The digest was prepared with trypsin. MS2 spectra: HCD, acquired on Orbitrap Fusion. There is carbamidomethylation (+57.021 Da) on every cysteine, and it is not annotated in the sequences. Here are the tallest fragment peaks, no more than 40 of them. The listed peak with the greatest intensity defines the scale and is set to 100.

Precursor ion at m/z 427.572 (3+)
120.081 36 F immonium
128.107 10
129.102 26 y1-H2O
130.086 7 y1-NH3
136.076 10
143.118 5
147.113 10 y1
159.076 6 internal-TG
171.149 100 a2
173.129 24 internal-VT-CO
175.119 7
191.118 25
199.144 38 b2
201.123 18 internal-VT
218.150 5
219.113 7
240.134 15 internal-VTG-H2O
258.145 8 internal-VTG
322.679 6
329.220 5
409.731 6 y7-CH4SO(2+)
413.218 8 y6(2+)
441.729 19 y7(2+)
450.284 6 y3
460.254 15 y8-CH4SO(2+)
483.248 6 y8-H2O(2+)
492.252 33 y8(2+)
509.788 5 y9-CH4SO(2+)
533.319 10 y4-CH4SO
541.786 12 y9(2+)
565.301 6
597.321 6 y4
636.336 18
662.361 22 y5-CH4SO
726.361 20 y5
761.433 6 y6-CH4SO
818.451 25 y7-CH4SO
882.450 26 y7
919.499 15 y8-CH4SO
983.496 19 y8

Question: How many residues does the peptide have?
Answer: 11 residues long.

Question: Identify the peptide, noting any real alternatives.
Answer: VVVTGVEM[+15.9949]FRK
Match probability: 99%